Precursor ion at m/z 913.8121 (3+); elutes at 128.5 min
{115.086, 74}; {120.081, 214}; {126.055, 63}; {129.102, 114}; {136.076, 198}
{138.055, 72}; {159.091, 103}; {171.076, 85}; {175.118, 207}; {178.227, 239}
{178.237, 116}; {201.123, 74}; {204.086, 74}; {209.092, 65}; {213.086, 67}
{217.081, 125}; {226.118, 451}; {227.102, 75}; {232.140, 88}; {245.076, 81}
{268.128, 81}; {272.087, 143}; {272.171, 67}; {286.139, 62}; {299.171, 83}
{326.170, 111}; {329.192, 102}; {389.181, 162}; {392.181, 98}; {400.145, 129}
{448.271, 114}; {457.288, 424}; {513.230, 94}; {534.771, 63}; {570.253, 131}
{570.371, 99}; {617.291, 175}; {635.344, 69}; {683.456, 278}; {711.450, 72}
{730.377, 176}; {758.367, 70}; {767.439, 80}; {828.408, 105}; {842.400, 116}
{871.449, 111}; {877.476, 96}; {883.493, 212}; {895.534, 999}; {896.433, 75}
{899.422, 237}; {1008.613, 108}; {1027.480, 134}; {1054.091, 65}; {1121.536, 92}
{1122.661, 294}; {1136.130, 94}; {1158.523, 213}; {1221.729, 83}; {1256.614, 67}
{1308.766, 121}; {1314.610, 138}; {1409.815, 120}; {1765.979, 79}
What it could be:
- DEPQYLDLPSTATSVNIPDLLPGRK	very strong
Theoretical neutral mass: 2738.4127 Da
Bonds covered: 13 of 24
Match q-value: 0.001
Source protein: Fibronectin (FN1, P02751)
Position in protein: 761-785
Precursor neutral mass: 2738.414 Da
Peptide ends: one end was not made by the enzyme
Stretches of unproven order: D1-E2, P3-Y5, L6-L8, P9-S10, T11-A12, P18-D19, P22-K25
Assignments:
457.29 y4
570.37 y5 +L
683.46 y6 +L
895.53 y8 +PD
448.27 y8 2+
1008.61 y9 +I
1122.66 y10 +N
1221.73 y11 +V
1308.77 y12 +S
1409.82 y13 +T
1765.98 y17
883.49 y17 2+
1054.09 y20 2+ +LDL
245.08 b2 +DE
1158.52 b10
129.10 y1-H2O
217.08 a2
209.09 internal EP-H2O
213.09 internal PD
226.12 internal PQ
227.10 internal EP
268.13 internal PST-H2O
286.14 internal PST
326.17 internal DLP
389.18 internal PQY
392.18 internal YLD
617.29 internal PQYLD
730.38 internal PQYLDL
136.08 imm(Y)

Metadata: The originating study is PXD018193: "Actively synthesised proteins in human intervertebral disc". Origin (species): Homo sapiens. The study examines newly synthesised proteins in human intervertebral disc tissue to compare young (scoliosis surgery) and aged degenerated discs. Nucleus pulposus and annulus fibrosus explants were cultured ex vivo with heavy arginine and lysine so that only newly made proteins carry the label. Sample details: material: annulus fibrosus; treatment: ex vivo explant culture with heavy arginine and lysine in hypoxia (1% oxygen); time: 7 days; medium: arginine- and lysine-free alpha-MEM with 10% dialysed FBS, Arg6 and Lys4. For digestion, trypsin was used. How were the spectra acquired? On Orbitrap Fusion Lumos, using HCD.